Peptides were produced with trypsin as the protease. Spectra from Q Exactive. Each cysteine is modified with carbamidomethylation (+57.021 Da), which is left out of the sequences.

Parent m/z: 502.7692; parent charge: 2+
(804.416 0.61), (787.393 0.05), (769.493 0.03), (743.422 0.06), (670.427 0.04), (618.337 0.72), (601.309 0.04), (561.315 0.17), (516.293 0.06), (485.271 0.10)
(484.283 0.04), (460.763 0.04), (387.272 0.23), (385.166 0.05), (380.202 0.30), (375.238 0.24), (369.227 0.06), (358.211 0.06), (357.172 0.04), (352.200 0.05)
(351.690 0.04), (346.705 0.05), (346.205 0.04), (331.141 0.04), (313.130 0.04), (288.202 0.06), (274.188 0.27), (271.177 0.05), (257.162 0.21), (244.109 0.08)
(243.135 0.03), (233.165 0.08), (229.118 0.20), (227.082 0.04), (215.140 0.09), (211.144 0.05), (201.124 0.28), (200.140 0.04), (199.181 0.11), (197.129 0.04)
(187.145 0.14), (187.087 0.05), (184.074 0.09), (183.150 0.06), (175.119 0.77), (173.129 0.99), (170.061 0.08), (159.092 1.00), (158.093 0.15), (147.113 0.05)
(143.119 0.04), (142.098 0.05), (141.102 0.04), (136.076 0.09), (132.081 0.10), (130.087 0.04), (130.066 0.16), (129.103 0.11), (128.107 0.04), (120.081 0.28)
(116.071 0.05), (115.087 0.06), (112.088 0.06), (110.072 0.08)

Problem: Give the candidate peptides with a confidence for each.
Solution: SLWGWSLR
Estimated probability: 0.99

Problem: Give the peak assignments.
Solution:
| m/z | ion |
|---|---|
| 159.092 | immonium W |
| 173.129 | a2 |
| 175.119 | y1 |
| 618.337 | y5 |
| 804.416 | y6 |
| 201.124 | b2 |
| 375.238 | y3 |
| 561.315 | y4 |
| 158.093 | y1-NH3 |
| 244.109 | internal WG |
| 288.202 | y2 |
| 112.088 | immonium R-NH3 |
| 358.211 | y3-NH3 |
| 271.177 | y2-NH3 |
| 787.393 | y6-NH3 |
| 601.309 | y5-NH3 |
| 331.141 | internal GWS |
| 313.130 | internal GWS-H2O |

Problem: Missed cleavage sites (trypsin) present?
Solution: Missed sites: 0.

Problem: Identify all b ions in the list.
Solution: b2.